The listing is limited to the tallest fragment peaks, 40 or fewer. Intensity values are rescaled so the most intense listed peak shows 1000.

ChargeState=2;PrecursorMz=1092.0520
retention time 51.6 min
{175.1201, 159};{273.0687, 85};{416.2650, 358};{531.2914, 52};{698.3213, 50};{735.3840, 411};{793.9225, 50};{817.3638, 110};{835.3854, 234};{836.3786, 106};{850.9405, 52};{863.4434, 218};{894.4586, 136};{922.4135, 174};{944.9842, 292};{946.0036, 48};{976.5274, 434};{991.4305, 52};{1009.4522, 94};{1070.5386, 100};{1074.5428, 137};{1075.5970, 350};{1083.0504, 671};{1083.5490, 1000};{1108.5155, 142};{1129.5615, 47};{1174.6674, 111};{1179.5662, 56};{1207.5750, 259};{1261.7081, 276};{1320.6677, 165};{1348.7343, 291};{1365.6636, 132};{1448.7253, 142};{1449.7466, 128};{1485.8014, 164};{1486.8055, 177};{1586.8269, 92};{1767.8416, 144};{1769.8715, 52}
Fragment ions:
m/z 175.1201: y_1
m/z 416.2650: y_3
m/z 531.2914: y_4
m/z 735.3840: y_6
m/z 863.4434: y_7
m/z 976.5274: y_8
m/z 1075.5970: y_9
m/z 1174.6674: y_10
m/z 1261.7081: y_11
m/z 1348.7343: y_12
m/z 1485.8014: y_13
m/z 1586.8269: y_14
m/z 793.9225: y_14(2+)
m/z 850.9405: y_15(2+)
m/z 894.4586: y_16(2+)
m/z 944.9842: y_17(2+)
m/z 698.3213: b_6
m/z 835.3854: b_7
m/z 922.4135: b_8
m/z 1009.4522: b_9
m/z 1108.5155: b_10
m/z 1207.5750: b_11
m/z 1320.6677: b_12
m/z 1448.7253: b_13
m/z 1767.8416: b_16
m/z 817.3638: b_7-H2O
m/z 991.4305: b_9-H2O
m/z 1083.0504: precursor-H2O(2+)
m/z 1083.5490: precursor-NH3(2+)
m/z 1486.8055: y_13 iso1
Best hit: FFTSNTHSSVVLQGFDQLR, firm
Modifications: none | Elemental formula: C98H147N27O30 | Theoretical neutral mass: 2182.0807 Da | Precursor error: +4.0 ppm | Cleavages seen: 15 of 18 | Protein: Kelch-like protein 9 (KLHL9, Q9P2J3) | Protein's organism: Homo sapiens | Precursor neutral mass: 2182.089 Da | Order not fixed by the main ion series: G14-F15, Q17-L18

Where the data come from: The sample was taken from Homo sapiens. Proteins were proteolysed with trypsin. Spectra were acquired by HCD fragmentation.